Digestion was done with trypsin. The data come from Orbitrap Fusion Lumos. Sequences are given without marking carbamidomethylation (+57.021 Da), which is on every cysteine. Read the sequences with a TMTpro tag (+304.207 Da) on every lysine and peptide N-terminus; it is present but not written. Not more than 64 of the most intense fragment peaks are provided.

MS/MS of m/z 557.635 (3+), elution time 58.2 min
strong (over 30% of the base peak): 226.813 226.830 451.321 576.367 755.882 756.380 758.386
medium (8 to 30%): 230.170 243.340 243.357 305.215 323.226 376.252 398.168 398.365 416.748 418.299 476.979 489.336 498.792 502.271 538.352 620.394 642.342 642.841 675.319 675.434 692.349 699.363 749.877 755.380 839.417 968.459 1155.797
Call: IREEFW(kyn)NNVR (90%)
Molecular formula: C68[13C]7H116N20[15N]2O21; Calculated monoisotopic mass: 1669.8861 Da; Species: Bdellovibrio bacteriovorus; Residues whose order the peaks leave open: R2-E3, V9-R10
Ion assignments:
  305.22 cleaved tag
  416.75 b4^2+
  418.30 b1
  502.27 y4
  642.34 b7^2+
  642.84 b7^2+ iso1
  675.32 y5-NH3
  692.35 y5
  699.36 b8^2+
  839.42 y6
  968.46 y7